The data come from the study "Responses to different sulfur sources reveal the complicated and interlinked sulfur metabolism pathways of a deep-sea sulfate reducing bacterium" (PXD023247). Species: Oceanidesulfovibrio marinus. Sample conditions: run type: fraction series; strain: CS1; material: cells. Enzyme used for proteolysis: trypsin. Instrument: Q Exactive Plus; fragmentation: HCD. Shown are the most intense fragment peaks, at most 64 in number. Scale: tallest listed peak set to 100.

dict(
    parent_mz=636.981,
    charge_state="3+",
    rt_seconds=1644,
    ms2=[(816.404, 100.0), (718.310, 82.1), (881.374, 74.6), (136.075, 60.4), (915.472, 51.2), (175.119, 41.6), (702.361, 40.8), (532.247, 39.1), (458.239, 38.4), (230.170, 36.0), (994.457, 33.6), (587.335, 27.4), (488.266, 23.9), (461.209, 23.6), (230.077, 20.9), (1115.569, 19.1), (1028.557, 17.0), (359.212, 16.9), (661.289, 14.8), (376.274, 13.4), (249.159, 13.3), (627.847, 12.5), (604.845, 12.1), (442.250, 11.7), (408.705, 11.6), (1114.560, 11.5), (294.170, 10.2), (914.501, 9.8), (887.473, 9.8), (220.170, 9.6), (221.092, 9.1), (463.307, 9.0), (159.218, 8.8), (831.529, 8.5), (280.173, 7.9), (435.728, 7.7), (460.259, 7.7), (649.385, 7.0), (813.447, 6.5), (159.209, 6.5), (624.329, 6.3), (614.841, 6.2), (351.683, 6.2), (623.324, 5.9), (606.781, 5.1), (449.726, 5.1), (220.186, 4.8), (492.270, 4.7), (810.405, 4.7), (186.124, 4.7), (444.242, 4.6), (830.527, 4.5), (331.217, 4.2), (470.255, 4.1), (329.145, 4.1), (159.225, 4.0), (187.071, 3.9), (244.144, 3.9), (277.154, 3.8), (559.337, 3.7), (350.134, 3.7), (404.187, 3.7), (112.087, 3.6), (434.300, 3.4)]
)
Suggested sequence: [+229.1629]-GNSVDNVLYGEAGNDR 0.99
Monoisotopic mass: 1907.9176 Da | Backbone bonds with an ion: 12 of 15 | Measured neutral mass: 1907.921 Da | Order not fixed by the main ion series: G1-S3, N14-D15
Matched peaks: 112.087 is immonium R-NH3; 136.075 is immonium Y; 175.119 is y1; 187.071 is internal GE; 221.092 is internal YG; 230.077 is internal DN; 230.170 is whole tag; 249.159 is internal LY-CO; 277.154 is internal LY; 329.145 is internal VDN; 350.134 is internal YGE; 404.187 is y3; 461.209 is y4; 470.255 is b3-H2O; 488.266 is b3; 532.247 is y5; 559.337 is a4; 587.335 is b4; 661.289 is y6; 702.361 is b5; 718.310 is y7; 816.404 is b6; 881.374 is y8; 887.473 is a7; 915.472 is b7; 994.457 is y9; 1028.557 is b8